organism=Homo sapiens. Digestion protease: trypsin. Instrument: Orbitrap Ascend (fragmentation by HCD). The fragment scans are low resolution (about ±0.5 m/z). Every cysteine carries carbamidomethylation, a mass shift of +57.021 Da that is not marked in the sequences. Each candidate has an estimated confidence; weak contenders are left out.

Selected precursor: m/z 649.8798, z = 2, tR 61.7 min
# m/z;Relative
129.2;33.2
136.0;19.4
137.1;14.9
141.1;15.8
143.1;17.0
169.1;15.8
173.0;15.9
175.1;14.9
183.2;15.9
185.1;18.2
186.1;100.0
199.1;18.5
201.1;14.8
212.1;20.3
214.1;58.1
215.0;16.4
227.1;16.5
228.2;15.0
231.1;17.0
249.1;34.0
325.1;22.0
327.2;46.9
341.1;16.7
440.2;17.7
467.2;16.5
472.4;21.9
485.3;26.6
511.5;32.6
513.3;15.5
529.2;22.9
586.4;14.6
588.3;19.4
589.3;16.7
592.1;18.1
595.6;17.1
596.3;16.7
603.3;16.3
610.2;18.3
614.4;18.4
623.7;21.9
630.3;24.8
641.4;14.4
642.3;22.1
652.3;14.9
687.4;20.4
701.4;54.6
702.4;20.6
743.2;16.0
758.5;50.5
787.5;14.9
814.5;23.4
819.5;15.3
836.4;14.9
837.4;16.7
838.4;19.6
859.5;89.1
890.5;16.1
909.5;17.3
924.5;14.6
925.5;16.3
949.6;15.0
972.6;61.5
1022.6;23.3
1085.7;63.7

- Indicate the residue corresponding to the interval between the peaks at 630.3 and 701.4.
  A difference of 71.1 is observed; it matches alanine (A), residue mass 71.0.

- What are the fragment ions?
  212.1 = y2+ +GK[Label:13C(6)15N(2)], 325.1 = y3+ +L, 472.4 = y4+ +F, 529.2 = y5+ +G, 630.3 = y6+ +T, 701.4 = y7+ +A, 758.5 = y8+ +G, 859.5 = y9+ +T, 972.6 = y10+ +L, 1085.7 = y11+ +L, 214.1 = b2+ +NV, 327.2 = b3+ +L, 440.2 = b4+ +L, 652.3 = b7-NH3+, 186.1 = a2+, 513.3 = a5+, 702.4 = y7+ 13C

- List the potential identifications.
  NVLLTGATGFLGK[Label:13C(6)15N(2)] (99%)

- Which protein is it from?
  Fatty acyl-CoA reductase 1 (FAR1, Q8WVX9), residues 12 to 24.

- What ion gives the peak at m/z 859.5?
  m/z 859.5 is identified as y9+, representing the last 9 residues (TGATGFLGK), charge 1+.